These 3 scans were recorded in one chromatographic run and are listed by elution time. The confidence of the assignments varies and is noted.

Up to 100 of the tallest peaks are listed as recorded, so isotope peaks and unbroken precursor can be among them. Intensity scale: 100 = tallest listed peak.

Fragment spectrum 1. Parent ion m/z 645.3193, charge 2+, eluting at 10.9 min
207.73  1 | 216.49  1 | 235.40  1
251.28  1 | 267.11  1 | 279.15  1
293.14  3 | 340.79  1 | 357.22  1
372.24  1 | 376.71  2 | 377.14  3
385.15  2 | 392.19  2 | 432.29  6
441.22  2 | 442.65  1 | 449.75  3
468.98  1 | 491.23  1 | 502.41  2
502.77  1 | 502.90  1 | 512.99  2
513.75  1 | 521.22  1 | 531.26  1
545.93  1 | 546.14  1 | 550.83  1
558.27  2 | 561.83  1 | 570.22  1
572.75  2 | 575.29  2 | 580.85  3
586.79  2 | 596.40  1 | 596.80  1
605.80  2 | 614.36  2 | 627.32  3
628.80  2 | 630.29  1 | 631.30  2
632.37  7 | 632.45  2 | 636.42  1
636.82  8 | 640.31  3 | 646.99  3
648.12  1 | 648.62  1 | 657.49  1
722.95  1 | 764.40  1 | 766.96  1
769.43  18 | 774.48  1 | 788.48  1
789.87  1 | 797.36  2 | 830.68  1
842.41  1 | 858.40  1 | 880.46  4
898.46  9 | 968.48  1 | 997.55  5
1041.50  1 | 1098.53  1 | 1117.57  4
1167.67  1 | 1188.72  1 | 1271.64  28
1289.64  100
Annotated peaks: 632.37 -> y5 | 769.43 -> y6 +H | 898.46 -> y7 +E | 449.75 -> y7^2 | 997.55 -> y8 +V | 392.19 -> b3 +EYV | 521.22 -> b4 +E | 858.40 -> b7 +HTV | 558.27 -> b9^2 +KE | 614.36 -> y5-18 | 376.71 -> y6-17^2 | 880.46 -> y7-18 | 441.22 -> y7-17^2 | 968.48 -> b8-18 | 1098.53 -> b9-17 | 636.82 -> parent-17^2 | 1289.64 -> parent
Match: EYVEHTVKER (prob. 90%)
Molecular formula: C56H88N16O19 | Theoretical neutral mass: 1288.6412 Da | Precursor error: -13.3 ppm | Order not shown by the fragments: E1-Y2, T6-V7, K8-E9

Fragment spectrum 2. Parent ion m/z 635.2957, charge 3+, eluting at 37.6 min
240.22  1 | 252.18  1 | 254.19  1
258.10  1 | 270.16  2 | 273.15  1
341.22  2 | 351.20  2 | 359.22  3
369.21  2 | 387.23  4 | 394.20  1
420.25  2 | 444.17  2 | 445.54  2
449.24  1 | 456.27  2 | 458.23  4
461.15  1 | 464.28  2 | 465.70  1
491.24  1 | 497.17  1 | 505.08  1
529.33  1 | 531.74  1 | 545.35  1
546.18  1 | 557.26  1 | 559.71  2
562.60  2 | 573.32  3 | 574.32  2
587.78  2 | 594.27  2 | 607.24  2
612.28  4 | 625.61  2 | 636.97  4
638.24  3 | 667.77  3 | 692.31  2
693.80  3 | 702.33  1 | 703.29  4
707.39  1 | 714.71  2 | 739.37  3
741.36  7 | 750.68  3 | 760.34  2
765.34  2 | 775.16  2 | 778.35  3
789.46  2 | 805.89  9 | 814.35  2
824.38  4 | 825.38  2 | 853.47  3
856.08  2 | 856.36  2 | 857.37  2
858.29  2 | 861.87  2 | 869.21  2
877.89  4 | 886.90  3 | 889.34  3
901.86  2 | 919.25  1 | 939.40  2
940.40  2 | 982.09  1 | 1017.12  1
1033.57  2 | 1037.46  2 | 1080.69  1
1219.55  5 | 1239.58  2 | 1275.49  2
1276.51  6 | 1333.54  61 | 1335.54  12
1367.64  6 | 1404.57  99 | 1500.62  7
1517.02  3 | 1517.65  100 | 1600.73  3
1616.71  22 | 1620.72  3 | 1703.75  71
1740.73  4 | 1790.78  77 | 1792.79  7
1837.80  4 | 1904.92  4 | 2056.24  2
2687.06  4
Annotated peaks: 856.36 -> b10 | 557.26 -> y6-17 | 587.78 -> y13-18^2 | 857.37 -> b10 13C
Match: DDGGGGPRSGRSSGSSSGPAR (prob. 30%)

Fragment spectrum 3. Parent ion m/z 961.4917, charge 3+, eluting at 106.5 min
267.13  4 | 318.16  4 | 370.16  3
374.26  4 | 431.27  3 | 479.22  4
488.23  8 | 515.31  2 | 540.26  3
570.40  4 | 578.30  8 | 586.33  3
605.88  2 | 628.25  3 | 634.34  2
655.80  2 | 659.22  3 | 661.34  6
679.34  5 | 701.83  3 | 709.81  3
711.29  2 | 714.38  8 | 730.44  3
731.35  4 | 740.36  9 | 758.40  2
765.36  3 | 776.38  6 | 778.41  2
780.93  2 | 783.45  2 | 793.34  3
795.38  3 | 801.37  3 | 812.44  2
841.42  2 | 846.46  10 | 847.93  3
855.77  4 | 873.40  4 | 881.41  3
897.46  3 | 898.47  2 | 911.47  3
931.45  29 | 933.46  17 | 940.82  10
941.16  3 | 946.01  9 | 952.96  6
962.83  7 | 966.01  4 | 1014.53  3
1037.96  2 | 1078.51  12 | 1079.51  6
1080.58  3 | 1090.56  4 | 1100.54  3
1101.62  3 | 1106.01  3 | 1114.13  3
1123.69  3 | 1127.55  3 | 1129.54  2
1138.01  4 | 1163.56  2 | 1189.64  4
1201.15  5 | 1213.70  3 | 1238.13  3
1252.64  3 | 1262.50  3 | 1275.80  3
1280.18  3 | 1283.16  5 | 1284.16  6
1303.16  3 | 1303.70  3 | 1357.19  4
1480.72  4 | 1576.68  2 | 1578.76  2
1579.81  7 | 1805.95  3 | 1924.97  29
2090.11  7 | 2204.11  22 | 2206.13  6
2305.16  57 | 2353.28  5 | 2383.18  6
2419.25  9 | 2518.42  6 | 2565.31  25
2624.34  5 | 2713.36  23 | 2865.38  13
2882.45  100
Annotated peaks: 488.23 -> y4 | 931.45 -> y8 | 1078.51 -> y9 +F | 2204.11 -> y19 | 2305.16 -> y20 +T | 2565.31 -> y22 +FL | 1283.16 -> y22^2 | 855.77 -> y22^3 | 578.30 -> b5 | 679.34 -> b6 +T | 881.41 -> b8 +DS | 740.36 -> b13^2 | 1578.76 -> b14 +V | 758.40 -> y13-17^2 | 661.34 -> b6-18 | 731.35 -> b13-18^2 | 1238.13 -> b22-17^2 | 2882.45 -> parent | 1079.51 -> y9 13C
Match: VAM(+15.99)FLTDSNNIKEVLLFPAM(+15.99)KPEDK (prob. 90%)
Molecular formula: C129H208N30O40S2 | Theoretical neutral mass: 2881.4606 Da | Precursor error: -2.5 ppm | Order not shown by the fragments: V1-M3, F4-L5, D7-S8, N9-E13, P18-K21, P22-K25

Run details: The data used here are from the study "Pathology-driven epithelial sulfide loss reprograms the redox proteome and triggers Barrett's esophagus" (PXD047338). The specimen is from Homo sapiens. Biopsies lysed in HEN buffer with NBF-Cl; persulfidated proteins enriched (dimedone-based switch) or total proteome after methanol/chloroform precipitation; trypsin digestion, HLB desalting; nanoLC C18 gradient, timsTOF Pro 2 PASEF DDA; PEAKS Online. Sample details: material: esophageal biopsy. Digestion: trypsin. Recorded on timsTOF Pro 2.